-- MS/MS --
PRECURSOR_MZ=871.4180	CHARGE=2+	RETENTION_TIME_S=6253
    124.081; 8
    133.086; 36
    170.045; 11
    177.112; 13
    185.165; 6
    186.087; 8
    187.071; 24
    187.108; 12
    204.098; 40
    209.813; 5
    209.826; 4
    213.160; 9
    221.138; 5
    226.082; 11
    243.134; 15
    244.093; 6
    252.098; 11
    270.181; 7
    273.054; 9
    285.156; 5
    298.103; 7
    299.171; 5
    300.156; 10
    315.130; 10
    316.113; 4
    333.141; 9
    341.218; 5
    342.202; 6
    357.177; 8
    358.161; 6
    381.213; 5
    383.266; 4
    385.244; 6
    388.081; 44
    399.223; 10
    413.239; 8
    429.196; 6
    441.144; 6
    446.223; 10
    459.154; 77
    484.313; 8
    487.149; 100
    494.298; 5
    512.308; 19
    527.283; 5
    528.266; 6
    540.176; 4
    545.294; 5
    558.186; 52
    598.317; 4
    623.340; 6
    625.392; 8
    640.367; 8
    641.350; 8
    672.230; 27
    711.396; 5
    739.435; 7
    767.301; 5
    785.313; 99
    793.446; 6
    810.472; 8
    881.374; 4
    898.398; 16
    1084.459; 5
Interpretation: C[+39.9949]EDVANIIEGIVLENA
Confidence: 75%
Close rivals: other - 25%
Neutral mass: 1740.821 Da
Explained peaks:
int(IV-CO): 185.165
y2-H2O: 186.087
y2-NH3: 187.071
y2: 204.098
int(IV): 213.160
int(EN-H2O): 226.082
int(IE): 243.134
int(EN): 244.093
int(GIV): 270.181
b2: 273.054
int(VAN): 285.156
int(ANI): 299.171
int(IEG): 300.156
y3-H2O: 315.130
y3-NH3: 316.113
y3: 333.141
int(NII): 341.218
int(VLE): 342.202
int(LEN): 357.177
int(GIVL): 383.266
b3: 388.081
int(EGIV): 399.223
int(IIEG): 413.239
y4-NH3: 429.196
y4: 446.223
a4: 459.154
b4: 487.149
y5-H2O: 527.283
y5-NH3: 528.266
b5-H2O: 540.176
y5: 545.294
b5: 558.186
y6-H2O: 640.367
y6-NH3: 641.350
b6: 672.230
b7-H2O: 767.301
b7: 785.313
b8-NH3: 881.374
b8: 898.398
b10: 1084.459

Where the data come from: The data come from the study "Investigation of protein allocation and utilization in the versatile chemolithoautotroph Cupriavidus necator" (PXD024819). Species of origin: Cupriavidus necator H16. Conditions of this sample: strain: H16 (DSM 428); genome: GCA_000009285.2; material: whole cells; setting: chemostat steady state; medium: minimal medium, ammonium limitation (fructose carbon source); dilution rate: 0.25 per hour. Peptides were produced with trypsin as the protease. Fragmentation: HCD; instrument: Q Exactive HF.